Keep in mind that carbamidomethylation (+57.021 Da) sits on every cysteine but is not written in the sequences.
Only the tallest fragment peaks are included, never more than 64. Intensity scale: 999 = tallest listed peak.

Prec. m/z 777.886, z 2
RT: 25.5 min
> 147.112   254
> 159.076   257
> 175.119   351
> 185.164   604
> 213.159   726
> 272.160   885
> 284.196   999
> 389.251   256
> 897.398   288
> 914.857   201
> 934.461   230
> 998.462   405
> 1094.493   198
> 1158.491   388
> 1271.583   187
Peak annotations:
y1: 147.11
y10: 998.46
y11: 1158.49
y12: 1271.58
b2: 213.16
b3: 284.20
y10-64: 934.46
y11-64: 1094.49
a2: 185.16
internal-TG: 159.08
Peptide: VLALCTGDM[Oxidation]GFGAVK
Probability: 0.90
Formula: C67H111N17O21S2 | Share of listed intensity explained: 68% | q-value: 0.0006 | Observed mass: 1553.757 Da | Residues the ladder does not order: V1-L2, T6-V14

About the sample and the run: Sample details: material: biological traces on historical clothing; extract: SDS-PAGE single band, trypsin digest. Enzyme used for proteolysis: trypsin. The instrument was Orbitrap Astral.